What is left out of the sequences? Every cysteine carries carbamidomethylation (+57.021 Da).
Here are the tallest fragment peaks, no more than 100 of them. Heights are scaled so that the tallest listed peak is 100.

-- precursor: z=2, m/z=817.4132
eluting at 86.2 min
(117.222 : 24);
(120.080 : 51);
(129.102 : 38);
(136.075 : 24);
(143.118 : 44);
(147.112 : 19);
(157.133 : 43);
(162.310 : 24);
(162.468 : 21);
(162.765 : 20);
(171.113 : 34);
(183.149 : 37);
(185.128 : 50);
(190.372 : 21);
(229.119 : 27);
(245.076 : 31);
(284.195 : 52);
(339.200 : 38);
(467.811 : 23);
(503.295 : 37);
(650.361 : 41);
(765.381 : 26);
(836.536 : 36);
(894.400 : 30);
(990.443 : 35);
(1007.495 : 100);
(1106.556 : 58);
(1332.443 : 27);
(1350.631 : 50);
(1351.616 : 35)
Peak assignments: y(4) = 503.295; y(5) = 650.361; y(6) = 765.381; y(8) = 1007.495; y(9) = 1106.556; y(11) = 1350.631; b(2) = 171.113; b(3) = 284.195; a(2) = 143.118; internal ID = 229.119; internal DE = 245.076; Imm-F = 120.080
Candidates, best first:
#1 GLIDEVNQDFTNRI: confident, 99%
Modified residues: none; Precursor mass error: +0.7 ppm; Cleavages seen: 7 of 13; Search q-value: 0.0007; Residues the ladder does not order: G1-L2, D4-E5, N7-Q8, T11-I14

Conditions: The sample analysed here came from Homo sapiens. Conditions of this sample: material: wound fluid; clinical group: fingertip amputation wound; treatment: silicone finger cap. Protein cleavage by trypsin. Instrument of acquisition: Q Exactive HF.